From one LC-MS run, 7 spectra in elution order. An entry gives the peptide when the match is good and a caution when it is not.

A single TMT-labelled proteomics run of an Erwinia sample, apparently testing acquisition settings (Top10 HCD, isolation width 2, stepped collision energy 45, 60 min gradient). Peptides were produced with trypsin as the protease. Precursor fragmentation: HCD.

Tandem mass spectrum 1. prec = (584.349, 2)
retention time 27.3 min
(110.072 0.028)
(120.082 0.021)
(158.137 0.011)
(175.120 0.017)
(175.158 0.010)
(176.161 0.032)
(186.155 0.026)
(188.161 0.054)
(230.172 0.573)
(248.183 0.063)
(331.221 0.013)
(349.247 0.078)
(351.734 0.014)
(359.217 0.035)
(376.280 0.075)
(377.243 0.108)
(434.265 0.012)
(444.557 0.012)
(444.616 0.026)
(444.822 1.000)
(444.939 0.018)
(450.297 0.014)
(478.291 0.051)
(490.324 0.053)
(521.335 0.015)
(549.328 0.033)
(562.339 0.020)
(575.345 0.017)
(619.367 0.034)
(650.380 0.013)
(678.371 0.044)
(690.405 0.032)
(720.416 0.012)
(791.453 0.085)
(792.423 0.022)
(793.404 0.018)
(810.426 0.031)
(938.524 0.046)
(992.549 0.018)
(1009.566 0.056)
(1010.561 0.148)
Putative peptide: [+229.1629]-FAGTGEK[+229.1629]
Confidence: 60%
Not ruled out: [+229.1629]-FATGGEK[+229.1629] (5%)
These differ by one swap of neighbours.
Precursor neutral mass: 1166.683 Da
Assignments (first sequence):
230.17  intact tag
377.24  b1
791.45  y6
349.25  a1
376.28  y1
792.42  b6
120.08  imm(F)
575.35  precursor-H2O++
720.42  y5

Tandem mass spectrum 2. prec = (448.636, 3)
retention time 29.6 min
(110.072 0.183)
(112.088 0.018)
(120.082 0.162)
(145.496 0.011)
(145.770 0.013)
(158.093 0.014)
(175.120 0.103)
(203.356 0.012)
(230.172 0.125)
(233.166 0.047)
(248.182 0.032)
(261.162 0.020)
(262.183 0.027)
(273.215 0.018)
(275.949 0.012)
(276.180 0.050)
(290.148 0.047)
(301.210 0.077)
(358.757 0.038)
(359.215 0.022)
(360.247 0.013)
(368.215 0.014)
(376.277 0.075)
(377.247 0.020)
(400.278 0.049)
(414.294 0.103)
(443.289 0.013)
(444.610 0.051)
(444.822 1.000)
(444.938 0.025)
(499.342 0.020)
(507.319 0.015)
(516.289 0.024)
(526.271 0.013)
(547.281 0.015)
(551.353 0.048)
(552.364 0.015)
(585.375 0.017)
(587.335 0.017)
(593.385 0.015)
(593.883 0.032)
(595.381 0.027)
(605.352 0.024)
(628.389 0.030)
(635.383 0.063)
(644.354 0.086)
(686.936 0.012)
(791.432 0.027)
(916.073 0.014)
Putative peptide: [+229.1629]-AVVEALK[+229.1629]R
Confidence: 65%
Precursor neutral mass: 1342.886 Da
Assignments:
230.17  intact tag
175.12  y1
301.21  b1
400.28  b2
358.76  y4++
628.39  b4
499.34  b3
273.22  a1
112.09  imm(R-NH3)
158.09  y1-NH3

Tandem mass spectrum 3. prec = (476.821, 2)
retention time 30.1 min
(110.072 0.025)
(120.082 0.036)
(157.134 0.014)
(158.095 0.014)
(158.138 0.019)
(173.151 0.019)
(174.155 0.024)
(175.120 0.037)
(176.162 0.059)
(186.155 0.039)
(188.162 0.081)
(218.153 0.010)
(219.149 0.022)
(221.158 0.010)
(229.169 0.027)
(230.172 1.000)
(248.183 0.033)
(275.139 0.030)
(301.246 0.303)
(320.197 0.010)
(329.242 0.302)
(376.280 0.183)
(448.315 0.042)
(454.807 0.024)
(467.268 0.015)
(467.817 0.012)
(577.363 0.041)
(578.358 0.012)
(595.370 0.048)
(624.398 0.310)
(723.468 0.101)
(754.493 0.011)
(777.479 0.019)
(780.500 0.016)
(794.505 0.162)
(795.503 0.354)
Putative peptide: no peptide assigned
Precursor neutral mass: 951.627 Da

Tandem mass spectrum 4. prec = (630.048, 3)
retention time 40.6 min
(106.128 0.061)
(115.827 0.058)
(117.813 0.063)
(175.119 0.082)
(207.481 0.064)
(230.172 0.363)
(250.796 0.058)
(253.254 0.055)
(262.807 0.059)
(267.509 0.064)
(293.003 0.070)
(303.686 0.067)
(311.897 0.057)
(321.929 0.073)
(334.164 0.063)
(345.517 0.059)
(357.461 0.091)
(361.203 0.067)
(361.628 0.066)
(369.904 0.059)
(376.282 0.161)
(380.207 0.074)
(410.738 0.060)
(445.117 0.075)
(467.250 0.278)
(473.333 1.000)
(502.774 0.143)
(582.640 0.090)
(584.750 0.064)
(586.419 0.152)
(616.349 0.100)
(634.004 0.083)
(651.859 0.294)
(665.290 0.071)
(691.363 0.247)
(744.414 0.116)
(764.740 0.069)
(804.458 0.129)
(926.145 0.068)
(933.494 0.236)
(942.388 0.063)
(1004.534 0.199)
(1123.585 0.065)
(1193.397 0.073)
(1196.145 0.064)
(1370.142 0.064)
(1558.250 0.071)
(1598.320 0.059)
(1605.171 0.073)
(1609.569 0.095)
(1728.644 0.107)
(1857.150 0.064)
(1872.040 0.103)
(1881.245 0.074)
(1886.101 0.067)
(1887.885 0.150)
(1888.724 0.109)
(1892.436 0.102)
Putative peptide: [+229.1629]-AEFNLEALNALPK[+229.1629]
Confidence: 95%
Calculated mass: 1887.0871 Da; Precursor neutral mass: 1887.122 Da
Assignments:
473.33  y2
230.17  intact tag
691.36  b4
933.49  b6
1004.53  b7
376.28  y1
586.42  y3
804.46  b5

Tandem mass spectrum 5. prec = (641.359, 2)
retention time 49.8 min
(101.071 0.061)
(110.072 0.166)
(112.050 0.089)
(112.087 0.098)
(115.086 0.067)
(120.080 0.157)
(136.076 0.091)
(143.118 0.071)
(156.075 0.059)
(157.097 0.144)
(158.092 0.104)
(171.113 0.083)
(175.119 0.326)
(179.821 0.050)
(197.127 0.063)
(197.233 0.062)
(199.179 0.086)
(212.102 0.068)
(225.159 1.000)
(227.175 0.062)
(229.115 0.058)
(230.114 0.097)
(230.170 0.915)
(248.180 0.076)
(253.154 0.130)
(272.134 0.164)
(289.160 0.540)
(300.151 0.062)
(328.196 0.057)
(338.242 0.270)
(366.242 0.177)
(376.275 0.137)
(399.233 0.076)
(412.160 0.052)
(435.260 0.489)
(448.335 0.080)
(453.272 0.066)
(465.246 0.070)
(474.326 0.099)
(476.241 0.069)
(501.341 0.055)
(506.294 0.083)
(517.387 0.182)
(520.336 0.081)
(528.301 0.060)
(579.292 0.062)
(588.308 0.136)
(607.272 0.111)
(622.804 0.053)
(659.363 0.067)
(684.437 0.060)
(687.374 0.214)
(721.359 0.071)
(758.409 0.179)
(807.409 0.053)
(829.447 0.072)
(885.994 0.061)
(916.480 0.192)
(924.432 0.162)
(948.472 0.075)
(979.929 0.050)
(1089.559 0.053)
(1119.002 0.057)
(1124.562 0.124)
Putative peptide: none found
Precursor neutral mass: 1280.703 Da

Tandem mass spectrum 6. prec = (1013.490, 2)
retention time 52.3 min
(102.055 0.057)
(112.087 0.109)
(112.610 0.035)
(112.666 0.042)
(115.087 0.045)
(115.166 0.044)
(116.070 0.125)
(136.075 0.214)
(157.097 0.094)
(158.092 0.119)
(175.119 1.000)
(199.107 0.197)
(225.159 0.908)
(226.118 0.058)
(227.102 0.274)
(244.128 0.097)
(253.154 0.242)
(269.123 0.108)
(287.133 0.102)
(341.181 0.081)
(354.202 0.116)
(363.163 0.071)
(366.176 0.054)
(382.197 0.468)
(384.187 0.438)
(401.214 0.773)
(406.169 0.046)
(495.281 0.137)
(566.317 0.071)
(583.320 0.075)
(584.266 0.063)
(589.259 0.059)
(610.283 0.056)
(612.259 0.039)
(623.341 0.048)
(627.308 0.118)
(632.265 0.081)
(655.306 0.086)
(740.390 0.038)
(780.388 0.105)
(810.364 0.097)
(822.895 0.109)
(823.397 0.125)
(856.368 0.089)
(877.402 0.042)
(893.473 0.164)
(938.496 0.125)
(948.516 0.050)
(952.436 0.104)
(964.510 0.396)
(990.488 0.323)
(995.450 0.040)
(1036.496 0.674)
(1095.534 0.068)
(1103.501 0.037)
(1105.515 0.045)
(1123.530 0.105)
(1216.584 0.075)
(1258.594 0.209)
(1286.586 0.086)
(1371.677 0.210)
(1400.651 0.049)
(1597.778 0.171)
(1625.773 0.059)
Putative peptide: unknown
Precursor neutral mass: 2024.965 Da

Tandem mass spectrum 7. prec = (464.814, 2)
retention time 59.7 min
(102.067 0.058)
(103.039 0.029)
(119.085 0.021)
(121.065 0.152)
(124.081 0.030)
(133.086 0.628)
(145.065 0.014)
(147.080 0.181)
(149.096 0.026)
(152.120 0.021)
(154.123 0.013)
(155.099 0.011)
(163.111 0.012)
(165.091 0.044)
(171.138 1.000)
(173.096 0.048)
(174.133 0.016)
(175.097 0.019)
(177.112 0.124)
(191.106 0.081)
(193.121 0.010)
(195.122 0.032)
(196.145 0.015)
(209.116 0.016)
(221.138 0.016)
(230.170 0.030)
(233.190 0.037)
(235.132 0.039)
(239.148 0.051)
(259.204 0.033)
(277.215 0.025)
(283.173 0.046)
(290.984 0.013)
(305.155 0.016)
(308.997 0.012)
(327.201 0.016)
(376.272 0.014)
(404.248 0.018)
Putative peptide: no peptide assigned
Precursor neutral mass: 927.613 Da